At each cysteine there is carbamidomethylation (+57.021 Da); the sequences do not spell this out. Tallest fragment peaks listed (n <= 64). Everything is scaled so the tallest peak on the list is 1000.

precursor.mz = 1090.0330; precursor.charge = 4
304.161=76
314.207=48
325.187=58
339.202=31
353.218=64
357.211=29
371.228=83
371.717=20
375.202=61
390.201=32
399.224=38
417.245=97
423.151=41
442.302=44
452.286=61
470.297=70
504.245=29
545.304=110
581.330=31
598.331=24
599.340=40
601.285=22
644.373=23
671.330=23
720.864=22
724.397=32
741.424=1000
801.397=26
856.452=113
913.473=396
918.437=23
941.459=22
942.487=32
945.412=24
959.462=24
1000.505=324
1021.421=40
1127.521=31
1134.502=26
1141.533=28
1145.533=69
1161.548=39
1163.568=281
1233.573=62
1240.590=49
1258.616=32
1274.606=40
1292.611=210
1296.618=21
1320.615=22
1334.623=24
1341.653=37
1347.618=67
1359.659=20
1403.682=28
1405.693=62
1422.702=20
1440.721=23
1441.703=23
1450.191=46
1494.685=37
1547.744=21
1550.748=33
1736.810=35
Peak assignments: 304.161 y2 +ER; 417.245 y3 +L; 545.304 y4 +Q; 644.373 y5 +V; 741.424 y6 +P; 856.452 y7 +D; 913.473 y8 +G; 1000.505 y9 +S; 1163.568 y10 +Y; 1292.611 y11 +E; 1405.693 y12 +L; 1450.191 y25²⁺; 314.207 b3 +TVI; 371.228 b4 +G; 470.297 b5 +V; 599.340 b6 +E; 801.397 b8 +SD; 959.462 b10 +GT; 1145.533 b12 +GE; 1258.616 b13 +L; 1359.659 b14 +T; 1296.618 b25²⁺; 724.397 y6-NH3; 1274.606 y11-H2O; 353.218 b4-H2O; 452.286 b5-H2O; 581.330 b6-H2O; 941.459 b10-H2O; 1127.521 b12-H2O; 1341.653 b14-H2O; 1440.721 b15-H2O; 442.302 a5; 325.187 internal PVQ; 375.202 internal NFL; 390.201 internal FLE; 399.224 internal IGVE; 423.151 internal YSGD; 504.245 internal NFLE
Ranking: {"TVIGVESDGTGELTVGEFDDSVRDLVNFLEYSGDPVQLER": 0.99}
Modifications: none | Bonds covered: 22 of 39 | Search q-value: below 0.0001 | Residues whose order the peaks leave open: T1-I3, S7-D8, G9-T10, G11-E12, G16-L25, V26-F28, E39-R40

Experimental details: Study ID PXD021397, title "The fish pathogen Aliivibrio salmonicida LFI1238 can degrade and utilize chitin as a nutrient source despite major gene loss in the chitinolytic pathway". The sample derives from Aliivibrio salmonicida LFI1238. Conditions of this sample: strain: LFI1238; medium: minimal medium with 1% beta-chitin as sole carbon source; time: mid-exponential phase. Peptides were produced with trypsin as the protease. Fragmentation was carried out by HCD, with Q Exactive as the instrument.